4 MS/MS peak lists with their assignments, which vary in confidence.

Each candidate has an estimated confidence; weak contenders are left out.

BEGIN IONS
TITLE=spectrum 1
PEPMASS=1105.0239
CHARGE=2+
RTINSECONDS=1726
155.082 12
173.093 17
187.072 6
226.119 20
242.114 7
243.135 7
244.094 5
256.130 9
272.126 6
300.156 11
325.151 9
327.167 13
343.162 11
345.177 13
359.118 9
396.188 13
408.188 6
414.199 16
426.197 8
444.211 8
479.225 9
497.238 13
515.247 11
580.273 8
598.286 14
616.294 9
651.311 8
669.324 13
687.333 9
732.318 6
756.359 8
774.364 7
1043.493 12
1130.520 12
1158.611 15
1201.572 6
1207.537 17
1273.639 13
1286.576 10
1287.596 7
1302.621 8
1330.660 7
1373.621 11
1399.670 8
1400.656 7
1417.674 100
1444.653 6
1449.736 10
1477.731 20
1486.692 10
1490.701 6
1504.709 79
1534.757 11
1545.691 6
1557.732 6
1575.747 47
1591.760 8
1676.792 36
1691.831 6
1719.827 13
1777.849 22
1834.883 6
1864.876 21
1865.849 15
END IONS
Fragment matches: y8 = 732.318; y12 = 1207.537; y14 +PL = 1417.674; y15 +S = 1504.709; y16 +A = 1575.747; y17 +T = 1676.792; y18 +T = 1777.849; y19 +S = 1864.876; b2 +AT = 173.093; b4 +AT = 345.177; b12 = 1158.611; b13 +D = 1273.639; b14 +G = 1330.660; b15 +F = 1477.731; b16 +G = 1534.757; b17 +G = 1591.760; b18 +Q = 1719.827; b19 +D = 1834.883; y2-H2O = 243.135; y3-H2O = 300.156; y13-H2O = 1302.621; y14-H2O = 1399.670; y14-NH3 = 1400.656; y15-H2O = 1486.692; y16-H2O = 1557.732; b2-H2O = 155.082; b3-H2O = 226.119; b4-H2O = 327.167; b5-H2O = 414.199; b6-H2O = 515.247; b7-H2O = 616.294; b8-H2O = 687.333; b9-H2O = 774.364; a15 = 1449.736; a18 = 1691.831; internal GE = 187.072; internal QD = 244.094; internal ASP = 256.130; internal DGGE = 359.118
Assignment: ATATSTTASPLRDGFGGQDGGEL
Conf.: 99%

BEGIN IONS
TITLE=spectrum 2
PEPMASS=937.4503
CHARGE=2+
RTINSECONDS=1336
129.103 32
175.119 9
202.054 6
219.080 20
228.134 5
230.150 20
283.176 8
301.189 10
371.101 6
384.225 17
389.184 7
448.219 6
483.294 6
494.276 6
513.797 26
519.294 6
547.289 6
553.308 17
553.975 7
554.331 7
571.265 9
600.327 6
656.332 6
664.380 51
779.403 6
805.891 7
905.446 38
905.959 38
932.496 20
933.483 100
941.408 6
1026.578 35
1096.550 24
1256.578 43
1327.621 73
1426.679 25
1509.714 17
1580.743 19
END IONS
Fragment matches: y1 +R = 175.119; y4 +GYV = 494.276; y6 +GL = 664.380; y7 +N[+0.9840] = 779.403; y9 +PG = 933.483; y10 +Y = 1096.550; y11 +C[+57.0215] = 1256.578; y12 +A = 1327.621; y13 +V = 1426.679; b2 +TK = 230.150; b3 +A = 301.189; b4 +M[+15.9949] = 448.219; b5 +V = 547.289; b8 +AC[+57.0215]Y = 941.408; y14-CH4SO = 1509.714; b3-H2O = 283.176; b4-CH4SO = 384.225; b5-CH4SO = 483.294; b6-CH4SO = 554.331; b6-H2O = 600.327; a5 = 519.294; internal AM[+15.9949] = 219.080; internal GLG = 228.134; internal AM[+15.9949]VA = 389.184
Assignment: TKAM[+15.9949]VAC[+57.0215]YPGN[+0.9840]GLGYVR
Conf.: 99%

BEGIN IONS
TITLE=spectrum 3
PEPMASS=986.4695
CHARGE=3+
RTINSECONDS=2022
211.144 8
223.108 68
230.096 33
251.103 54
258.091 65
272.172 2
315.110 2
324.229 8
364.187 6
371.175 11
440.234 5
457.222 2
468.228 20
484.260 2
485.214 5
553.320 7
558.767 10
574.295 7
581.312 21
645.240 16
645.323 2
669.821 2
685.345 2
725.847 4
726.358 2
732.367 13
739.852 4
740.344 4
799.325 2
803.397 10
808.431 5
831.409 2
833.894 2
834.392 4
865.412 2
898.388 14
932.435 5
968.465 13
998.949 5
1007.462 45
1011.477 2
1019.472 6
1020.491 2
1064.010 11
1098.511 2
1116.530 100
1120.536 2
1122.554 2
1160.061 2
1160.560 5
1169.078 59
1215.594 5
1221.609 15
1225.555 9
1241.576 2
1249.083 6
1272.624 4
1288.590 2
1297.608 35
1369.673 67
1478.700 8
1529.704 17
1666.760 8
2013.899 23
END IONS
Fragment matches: y2 +PR = 272.172; y6 = 574.295; y7 +A = 645.323; y8 +S = 732.367; y9 +A = 803.397; y10 +E = 932.435; y11 +S = 1019.472; y12 +P = 1116.530; y12++ = 558.767; y13 +V = 1215.594; y14 +G = 1272.624; y15 +P = 1369.673; y15++ = 685.345; y16 +C[+57.0215] = 1529.704; y17 +H = 1666.760; y17++ = 833.894; y20 +PSY = 2013.899; y20++ = 1007.462; y21++ +L = 1064.010; y22++ +L = 1120.536; y23++ +P = 1169.078; y24++ +C[+57.0215] = 1249.083; y25++ +P = 1297.608; y25+++ = 865.412; b2 +SY = 251.103; b3 +L = 364.187; b7 = 831.409; y12-H2O = 1098.511; y20-NH3++ = 998.949; y23-H2O++ = 1160.061; y23-NH3++ = 1160.560; y25-H2O++ = 1288.590; b14-H2O++ = 834.392; a2 = 223.108; internal LP = 211.144; internal PC[+57.0215]-CO = 230.096; internal PC[+57.0215] = 258.091; internal C[+57.0215]PG = 315.110; internal PLL = 324.229; internal LPC[+57.0215] = 371.175; internal LPC[+57.0215]P = 468.228; internal C[+57.0215]PLL = 484.260; internal PSYH = 485.214; internal PC[+57.0215]PLL = 581.312
Assignment: SYLPC[+57.0215]PLLPSYHC[+57.0215]PGVPSEASAGSGTPR
Conf.: 99%

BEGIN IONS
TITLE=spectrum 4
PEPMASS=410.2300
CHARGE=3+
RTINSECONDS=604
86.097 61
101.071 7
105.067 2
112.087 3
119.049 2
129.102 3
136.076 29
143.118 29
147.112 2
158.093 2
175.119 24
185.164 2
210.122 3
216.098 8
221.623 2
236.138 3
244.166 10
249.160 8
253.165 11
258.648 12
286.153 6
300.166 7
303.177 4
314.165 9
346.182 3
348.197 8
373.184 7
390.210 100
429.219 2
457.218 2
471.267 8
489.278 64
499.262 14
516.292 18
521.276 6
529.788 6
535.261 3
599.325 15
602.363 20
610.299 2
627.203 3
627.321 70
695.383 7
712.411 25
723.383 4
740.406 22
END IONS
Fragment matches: y1 +R = 175.119; y2 +Q = 303.177; y3 +S = 390.210; y4 +V = 489.278; y5 +L = 602.363; y9++ = 529.788; b3++ +[+57.0215]-LRD = 221.623; b4 +G = 499.262; b5 +Q = 627.321; b5++ = 314.165; b6 +L = 740.406; y1-NH3 = 158.093; y2-NH3 = 286.153; y3-NH3 = 373.184; y4-H2O = 471.267; y4-H2O++ = 236.138; y6-H2O = 712.411; y9-NH3++ = 521.276; b5-NH3 = 610.299; b6-NH3 = 723.383; a1 = 143.118; a5 = 599.325; internal SQ = 216.098; internal RDGQ = 457.218; imm. L/I = 86.097; imm. Q = 101.071; imm. R-NH3 = 112.087
Assignment: [+57.0215]-LRDGQLVSQR
Conf.: 80%
Other possibilities: LRD[+57.0215]GQLVSQR, probability 5%

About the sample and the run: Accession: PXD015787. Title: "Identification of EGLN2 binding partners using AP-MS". Sample organism: Homo sapiens. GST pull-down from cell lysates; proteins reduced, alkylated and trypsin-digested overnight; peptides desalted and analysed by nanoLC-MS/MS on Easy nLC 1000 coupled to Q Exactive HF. Conditions of this sample: material: cell lysate GST pull-down; extract: GST affinity purification, tryptic peptides. The protein sample was treated with trypsin for digestion. Method used for fragmentation: HCD.